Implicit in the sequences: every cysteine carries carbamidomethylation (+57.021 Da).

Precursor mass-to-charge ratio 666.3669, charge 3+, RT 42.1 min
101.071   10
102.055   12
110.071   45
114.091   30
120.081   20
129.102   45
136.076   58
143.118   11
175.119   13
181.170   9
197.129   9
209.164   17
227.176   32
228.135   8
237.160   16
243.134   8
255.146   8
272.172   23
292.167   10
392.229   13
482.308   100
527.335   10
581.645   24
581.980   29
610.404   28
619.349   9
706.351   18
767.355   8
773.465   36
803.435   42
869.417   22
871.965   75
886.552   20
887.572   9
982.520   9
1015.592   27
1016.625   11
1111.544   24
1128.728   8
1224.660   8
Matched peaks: y1 +R at 175.12, y2 +P at 272.17, y4 +PL at 482.31, y5 +K at 610.40, y6 +Y at 773.47, y7 +L at 886.55, y8 +E at 1015.59, y13(2+) at 803.44, y14(2+) +H at 871.97, y14(3+) at 581.65, b3 +[+42.0106]-VLH at 392.23, b6 +GEQ at 706.35, b7 +Y at 869.42, b9 +LE at 1111.54, y2-NH3 at 255.15, b2-H2O at 237.16, a1 at 114.09, a2 at 227.18, internal LE at 243.13, internal YK at 292.17, imm Q at 101.07, imm E at 102.06, imm H at 110.07, imm Y at 136.08, y14(3+) isotope at 581.98
Sequences that fit:
  [+42.0106]-VLHGEQYLELYKPLPR (prob. 99%)
PTMs: acetylation on the N-terminus | Molecular formula: C94H145N23O25 | Mass error: +0.3 ppm | Share of listed intensity explained: 79% | Source protein: Peroxisomal multifunctional enzyme type 2 (HSD17B4, P51659) | Species: Homo sapiens | Observed mass: 1996.079 Da | Order not shown by the fragments: V1-L2, G4-Q6, P13-L14

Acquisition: This one is from Homo sapiens. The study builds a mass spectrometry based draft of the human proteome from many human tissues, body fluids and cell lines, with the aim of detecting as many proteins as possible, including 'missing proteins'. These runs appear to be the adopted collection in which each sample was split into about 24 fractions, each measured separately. Protease: trypsin. Fragment ions were generated by HCD.